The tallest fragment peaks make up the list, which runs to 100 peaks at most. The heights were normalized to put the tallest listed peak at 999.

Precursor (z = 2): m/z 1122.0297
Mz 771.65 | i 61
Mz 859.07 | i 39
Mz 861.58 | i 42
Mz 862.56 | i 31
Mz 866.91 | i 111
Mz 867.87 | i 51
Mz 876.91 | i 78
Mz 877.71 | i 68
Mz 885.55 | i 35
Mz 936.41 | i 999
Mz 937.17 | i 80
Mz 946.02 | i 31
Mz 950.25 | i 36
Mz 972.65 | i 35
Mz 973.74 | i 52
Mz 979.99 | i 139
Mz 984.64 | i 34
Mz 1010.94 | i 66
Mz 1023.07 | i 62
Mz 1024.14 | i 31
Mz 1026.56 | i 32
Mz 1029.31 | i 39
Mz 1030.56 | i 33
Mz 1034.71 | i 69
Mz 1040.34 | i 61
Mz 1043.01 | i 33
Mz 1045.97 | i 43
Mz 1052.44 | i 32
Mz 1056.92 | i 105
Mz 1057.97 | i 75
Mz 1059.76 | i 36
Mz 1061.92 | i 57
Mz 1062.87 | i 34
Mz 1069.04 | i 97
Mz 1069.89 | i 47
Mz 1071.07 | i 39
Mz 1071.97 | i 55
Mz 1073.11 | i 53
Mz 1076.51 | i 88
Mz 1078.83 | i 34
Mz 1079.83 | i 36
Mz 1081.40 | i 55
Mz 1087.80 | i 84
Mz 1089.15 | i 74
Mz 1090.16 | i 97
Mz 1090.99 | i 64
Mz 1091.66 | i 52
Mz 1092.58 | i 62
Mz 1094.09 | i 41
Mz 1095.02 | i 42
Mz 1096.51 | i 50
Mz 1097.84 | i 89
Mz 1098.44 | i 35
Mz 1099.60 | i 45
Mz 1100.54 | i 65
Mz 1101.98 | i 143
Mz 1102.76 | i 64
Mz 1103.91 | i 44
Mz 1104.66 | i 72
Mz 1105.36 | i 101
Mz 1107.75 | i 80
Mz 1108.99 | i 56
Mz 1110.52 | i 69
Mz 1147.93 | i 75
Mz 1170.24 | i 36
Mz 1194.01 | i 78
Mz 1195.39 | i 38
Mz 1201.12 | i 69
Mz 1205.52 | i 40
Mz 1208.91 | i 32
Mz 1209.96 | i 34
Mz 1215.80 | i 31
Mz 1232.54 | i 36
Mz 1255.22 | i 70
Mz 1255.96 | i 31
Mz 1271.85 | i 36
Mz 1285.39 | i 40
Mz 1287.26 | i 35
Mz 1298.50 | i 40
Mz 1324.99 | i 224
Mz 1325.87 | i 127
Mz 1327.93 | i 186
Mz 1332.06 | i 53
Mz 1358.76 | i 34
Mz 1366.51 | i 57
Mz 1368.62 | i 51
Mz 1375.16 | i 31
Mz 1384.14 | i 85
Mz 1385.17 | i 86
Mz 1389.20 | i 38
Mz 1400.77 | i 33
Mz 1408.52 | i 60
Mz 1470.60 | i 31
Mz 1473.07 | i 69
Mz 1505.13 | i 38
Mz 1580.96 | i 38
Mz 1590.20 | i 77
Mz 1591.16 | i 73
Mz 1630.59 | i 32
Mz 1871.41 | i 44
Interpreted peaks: y8 885.55 | y17++ 936.41
Candidate: GEVSPPSPDYLESNPDTVSPR [highly likely]
Mods: none | Molecular formula: C96H147N25O37 | Bonds covered: 2 of 20 | Observed mass: 2242.045 Da | Residues whose order the peaks leave open: G1-S4, P5-S13, N14-R21

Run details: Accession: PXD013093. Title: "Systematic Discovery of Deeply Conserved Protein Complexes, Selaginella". The sample was taken from Selaginella moellendorffii. Sample conditions: run type: fraction series; material: green tissue; extract: native protein extract, size exclusion chromatography; fraction: SEC fraction 23. The proteins had been digested by trypsin. The mass spectrometer used for acquisition was Orbitrap Fusion Lumos. Expect fragment mass errors of up to 0.5 m/z.